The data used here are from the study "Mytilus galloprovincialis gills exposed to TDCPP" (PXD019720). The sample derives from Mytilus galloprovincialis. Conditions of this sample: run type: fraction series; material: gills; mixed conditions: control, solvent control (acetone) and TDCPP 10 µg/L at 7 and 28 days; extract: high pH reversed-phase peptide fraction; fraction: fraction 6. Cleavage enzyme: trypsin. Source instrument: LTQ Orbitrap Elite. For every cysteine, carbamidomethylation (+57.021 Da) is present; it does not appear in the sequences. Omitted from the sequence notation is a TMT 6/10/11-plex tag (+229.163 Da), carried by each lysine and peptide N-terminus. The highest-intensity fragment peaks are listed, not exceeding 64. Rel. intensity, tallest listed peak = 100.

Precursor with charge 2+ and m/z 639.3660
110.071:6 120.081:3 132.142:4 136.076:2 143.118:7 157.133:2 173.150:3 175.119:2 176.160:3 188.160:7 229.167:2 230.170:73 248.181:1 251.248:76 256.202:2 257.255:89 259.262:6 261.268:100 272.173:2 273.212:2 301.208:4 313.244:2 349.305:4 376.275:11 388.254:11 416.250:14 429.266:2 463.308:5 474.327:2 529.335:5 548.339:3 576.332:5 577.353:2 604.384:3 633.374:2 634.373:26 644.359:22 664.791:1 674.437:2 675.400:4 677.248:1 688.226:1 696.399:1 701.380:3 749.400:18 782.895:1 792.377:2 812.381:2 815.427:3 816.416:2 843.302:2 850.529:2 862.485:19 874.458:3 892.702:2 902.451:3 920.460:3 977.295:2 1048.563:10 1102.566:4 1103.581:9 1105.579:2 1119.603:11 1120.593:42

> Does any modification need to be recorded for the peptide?
Modifications to report: none.

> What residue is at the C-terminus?
Lysine, symbol K.

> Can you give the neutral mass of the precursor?
1276.717 Da, calculated as (m/z − 1.00728) × 2.

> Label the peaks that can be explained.
376.275 (y1 +K), 463.308 (y2 +S), 577.353 (y3 +N), 634.373 (y4 +G), 749.400 (y5 +D), 862.485 (y6 +L), 416.250 (b1 +W), 529.335 (b2 +L), 644.359 (b3 +D), 701.380 (b4 +G), 815.427 (b5 +N), 902.451 (b6 +S), 388.254 (a1), 874.458 (a6), 230.170 (tag ion)

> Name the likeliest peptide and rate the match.
WLDGNSK 0.99
Probably co-isolated: AQFVVEK, charge 2, m/z 639.89; its peaks: 429.266 (b2), 576.332 (b3), 604.384 (y3), 675.400 (b4), 850.529 (y5)